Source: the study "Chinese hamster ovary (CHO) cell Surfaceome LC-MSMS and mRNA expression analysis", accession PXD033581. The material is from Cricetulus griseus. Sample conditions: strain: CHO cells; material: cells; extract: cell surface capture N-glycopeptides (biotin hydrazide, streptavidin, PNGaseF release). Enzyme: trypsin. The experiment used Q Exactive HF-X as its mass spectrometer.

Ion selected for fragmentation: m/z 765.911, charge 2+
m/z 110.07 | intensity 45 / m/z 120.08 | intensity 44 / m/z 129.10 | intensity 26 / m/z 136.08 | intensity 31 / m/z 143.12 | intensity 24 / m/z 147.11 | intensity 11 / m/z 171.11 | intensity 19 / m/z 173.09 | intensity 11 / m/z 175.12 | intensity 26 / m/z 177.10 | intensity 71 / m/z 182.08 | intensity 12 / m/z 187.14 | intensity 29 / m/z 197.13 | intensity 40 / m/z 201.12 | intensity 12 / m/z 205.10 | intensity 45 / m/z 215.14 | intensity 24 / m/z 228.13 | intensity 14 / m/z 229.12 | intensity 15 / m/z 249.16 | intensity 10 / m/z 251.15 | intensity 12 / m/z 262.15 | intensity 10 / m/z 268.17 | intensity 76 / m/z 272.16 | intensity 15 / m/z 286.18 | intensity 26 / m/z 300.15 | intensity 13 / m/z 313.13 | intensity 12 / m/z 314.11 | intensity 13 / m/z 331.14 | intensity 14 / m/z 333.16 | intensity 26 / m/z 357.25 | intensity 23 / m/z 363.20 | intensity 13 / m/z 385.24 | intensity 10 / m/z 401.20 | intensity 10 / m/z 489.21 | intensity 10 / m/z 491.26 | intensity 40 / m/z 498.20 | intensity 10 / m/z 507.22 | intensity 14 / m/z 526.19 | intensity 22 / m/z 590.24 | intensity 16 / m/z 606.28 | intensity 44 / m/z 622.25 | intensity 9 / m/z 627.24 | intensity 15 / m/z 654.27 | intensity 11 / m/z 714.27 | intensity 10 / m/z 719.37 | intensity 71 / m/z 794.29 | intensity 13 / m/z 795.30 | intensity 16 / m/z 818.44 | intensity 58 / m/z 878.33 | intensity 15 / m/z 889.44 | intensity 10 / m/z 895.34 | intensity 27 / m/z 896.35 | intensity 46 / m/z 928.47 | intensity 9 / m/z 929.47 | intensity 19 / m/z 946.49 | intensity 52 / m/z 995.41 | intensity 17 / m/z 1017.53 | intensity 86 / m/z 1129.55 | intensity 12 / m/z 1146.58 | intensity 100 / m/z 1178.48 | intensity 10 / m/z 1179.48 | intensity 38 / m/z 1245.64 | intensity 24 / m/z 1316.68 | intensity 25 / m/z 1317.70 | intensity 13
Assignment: LTAVEAQVLN(+0.98)QTSR
Conf.: almost certain
Also possible: none in contention
Modifications: deamidation on N10
Calculated mass: 1529.8049 Da
Matched intensity: 57%
Backbone bonds with an ion: 12 of 13
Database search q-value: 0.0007
Measured neutral mass: 1529.807 Da
Order taken from the database: L1-T2
Labelled peaks: 175.12 -> y1, 262.15 -> y2, 363.20 -> y3, 491.26 -> y4, 606.28 -> y5, 719.37 -> y6, 818.44 -> y7, 946.49 -> y8, 1017.53 -> y9, 1146.58 -> y10, 1245.64 -> y11, 1316.68 -> y12, 215.14 -> b2, 286.18 -> b3, 385.24 -> b4, 929.47 -> y8-NH3, 1129.55 -> y10-NH3, 197.13 -> b2-H2O, 268.17 -> b3-H2O, 187.14 -> a2, 357.25 -> a4, 143.12 -> internal AV-CO, 171.11 -> internal AV, 173.09 -> internal TA, 201.12 -> internal VE-CO, 228.13 -> internal QV, 229.12 -> internal VE, 272.16 -> internal TAV, 300.15 -> internal AVE, 401.20 -> internal TAVE